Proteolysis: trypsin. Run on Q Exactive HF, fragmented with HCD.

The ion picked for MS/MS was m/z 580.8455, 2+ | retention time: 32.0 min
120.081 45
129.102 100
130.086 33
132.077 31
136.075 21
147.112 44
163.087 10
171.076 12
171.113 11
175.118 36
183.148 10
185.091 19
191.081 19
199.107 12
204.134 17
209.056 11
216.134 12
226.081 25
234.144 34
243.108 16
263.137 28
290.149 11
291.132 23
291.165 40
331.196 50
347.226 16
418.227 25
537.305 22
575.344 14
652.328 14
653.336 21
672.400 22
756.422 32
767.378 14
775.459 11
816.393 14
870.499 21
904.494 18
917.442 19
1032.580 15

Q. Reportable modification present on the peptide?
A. No.

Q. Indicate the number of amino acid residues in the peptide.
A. Peptide length = 10 residues.

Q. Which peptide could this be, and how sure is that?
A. KKESILDLSK
ID confidence: 99%

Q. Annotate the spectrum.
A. {"y1-H2O": 129.10, "y1": 147.11, "y2": 234.14, "y1-NH3": 130.09, "y8": 904.49, "y3": 347.23, "y9": 1032.58, "y5": 575.34, "y2-H2O": 216.13, "y7": 775.46}

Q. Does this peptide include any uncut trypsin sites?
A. 2, namely after K1 and K2.

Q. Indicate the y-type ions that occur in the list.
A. y1, y2, y3, y5, y7, y8 and y9.

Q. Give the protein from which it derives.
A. U6 snRNA-associated Sm-like protein LSm7 (Lsm7, Q9CQQ8), residues 8 to 17.